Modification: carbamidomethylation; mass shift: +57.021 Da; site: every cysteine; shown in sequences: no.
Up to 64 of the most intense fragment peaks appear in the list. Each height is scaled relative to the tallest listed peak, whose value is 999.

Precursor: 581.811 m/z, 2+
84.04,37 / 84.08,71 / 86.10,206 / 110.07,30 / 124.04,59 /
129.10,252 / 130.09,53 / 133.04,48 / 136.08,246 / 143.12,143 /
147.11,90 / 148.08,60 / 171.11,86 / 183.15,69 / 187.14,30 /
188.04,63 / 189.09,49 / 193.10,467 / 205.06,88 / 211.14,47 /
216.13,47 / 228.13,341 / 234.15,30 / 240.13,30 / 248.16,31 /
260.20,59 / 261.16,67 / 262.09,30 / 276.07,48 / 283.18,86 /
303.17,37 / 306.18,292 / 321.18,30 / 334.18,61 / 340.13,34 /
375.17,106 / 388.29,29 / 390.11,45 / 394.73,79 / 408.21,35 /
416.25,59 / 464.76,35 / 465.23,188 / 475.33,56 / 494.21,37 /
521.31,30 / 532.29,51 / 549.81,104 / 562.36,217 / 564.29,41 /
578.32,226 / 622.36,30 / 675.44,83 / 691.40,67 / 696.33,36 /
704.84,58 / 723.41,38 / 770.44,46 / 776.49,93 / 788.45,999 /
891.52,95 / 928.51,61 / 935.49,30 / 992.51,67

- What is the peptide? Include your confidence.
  {"GLGM[Oxidation]PIIGSSSK": "high"}

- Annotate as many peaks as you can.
  147.11: y1 +K
234.15: y2 +S
321.18: y3 +S
408.21: y4 +S
465.23: y5 +G
578.32: y6 +I
691.40: y7 +I
788.45: y8 +P
394.73: y8 2+
935.49: y9 +M[Oxidation]
992.51: y10 +G
171.11: b2 +GL
228.13: b3 +G
375.17: b4 +M[Oxidation]
129.10: y1-H2O
130.09: y1-NH3
216.13: y2-H2O
303.17: y3-H2O
770.44: y8-H2O
928.51: y10-CH4SO
521.31: b6-CH4SO
143.12: a2
549.81: p-CH4SO 2+
183.15: internal PI-CO
205.06: internal GM[Oxidation]
211.14: internal PI
84.08: imm(K-NH3)
86.10: imm(L/I)

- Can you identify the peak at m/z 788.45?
  m/z 788.45 corresponds to y8, i.e. the last 8 residues (PIIGSSSK), charge 1+.

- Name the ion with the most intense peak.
  The peak at m/z 788.45 is y8: the last 8 residues (PIIGSSSK), charge 1+.